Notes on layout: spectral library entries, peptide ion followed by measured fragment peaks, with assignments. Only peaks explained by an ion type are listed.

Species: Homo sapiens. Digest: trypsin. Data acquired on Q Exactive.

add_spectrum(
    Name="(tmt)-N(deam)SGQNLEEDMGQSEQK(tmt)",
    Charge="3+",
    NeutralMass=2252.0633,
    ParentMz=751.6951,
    peak_list=[(186.087,9,"GQ internal"),(189.087,4,"SE-CO internal"),(199.071,7,"SE-H2O internal"),(217.082,5,"SE internal"),(227.066,4,"ED-H2O internal"),(230.170,69,"whole tag"),(241.082,12,"EE-H2O internal"),(243.134,6,"LE internal"),(245.077,6,"ED internal"),(259.092,4,"EE internal"),(345.197,67,"b1"),(356.109,11,"EED-H2O internal"),(374.119,4,"EED internal"),(376.275,60,"y1"),(414.215,4,"b2-H2O"),(432.229,24,"b2"),(471.240,4,"b3-H2O"),(486.324,4,"y2-H2O"),(487.307,18,"y2-NH3"),(489.250,22,"b3"),(504.334,45,"y2"),(589.314,14,"a4"),(615.365,7,"y3-H2O"),(617.309,52,"b4"),(633.376,23,"y3"),(702.398,5,"y4-H2O"),(703.353,15,"a5"),(714.324,7,"b5-NH3"),(720.408,47,"y4"),(731.351,100,"b5"),(816.440,12,"a6"),(827.409,4,"b6-NH3"),(831.441,5,"y5-NH3"),(844.435,24,"b6"),(848.467,6,"y5"),(888.462,4,"y6-NH3"),(905.488,21,"y6"),(973.478,12,"b7"),(1036.530,4,"y7"),(1102.522,4,"b8"),(1217.549,17,"b9")]
)
Probability correct: 99%